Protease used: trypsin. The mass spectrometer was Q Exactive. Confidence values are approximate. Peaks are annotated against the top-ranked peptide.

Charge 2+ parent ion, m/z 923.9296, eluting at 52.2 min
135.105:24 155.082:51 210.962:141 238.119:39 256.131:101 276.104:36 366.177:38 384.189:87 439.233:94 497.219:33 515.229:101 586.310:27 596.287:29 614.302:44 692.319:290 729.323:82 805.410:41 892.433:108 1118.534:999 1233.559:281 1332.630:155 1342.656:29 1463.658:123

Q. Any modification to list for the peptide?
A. Yes. To report: carbamidomethylation on C17.

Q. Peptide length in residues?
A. Number of residues: 17.

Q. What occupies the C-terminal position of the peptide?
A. C (cysteine).

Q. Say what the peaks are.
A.
- b2+, 155.082
- b3-H2O+, 238.119
- b3+, 256.131
- y2+, 276.104
- b5-H2O+, 366.177
- b5+, 384.189
- b6-H2O+, 497.219
- b6+, 515.229
- b7-H2O+, 596.287
- b7+, 614.302
- y5+, 692.319
- b8+, 729.323
- y6+, 805.410
- y7+, 892.433
- y9+, 1118.534
- y10+, 1233.559
- y11+, 1332.630
- y12+, 1463.658

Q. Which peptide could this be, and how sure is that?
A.
1. GPTGAMVDPESLPYRPC[+57.0215] - 99%

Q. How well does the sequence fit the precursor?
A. m/z calculated: 923.9268. Resulting error: +3.1 ppm.

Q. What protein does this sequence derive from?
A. RNA pyrophosphohydrolase (rppH, Q57B54), residues 6 to 22.

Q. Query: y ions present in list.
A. y2, y5, y6, y7, y9, y10, y11 and y12.

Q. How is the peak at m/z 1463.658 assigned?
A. Assignment for m/z 1463.658: y12+, i.e. the last 12 residues (MVDPESLPYRPC), charge 1+.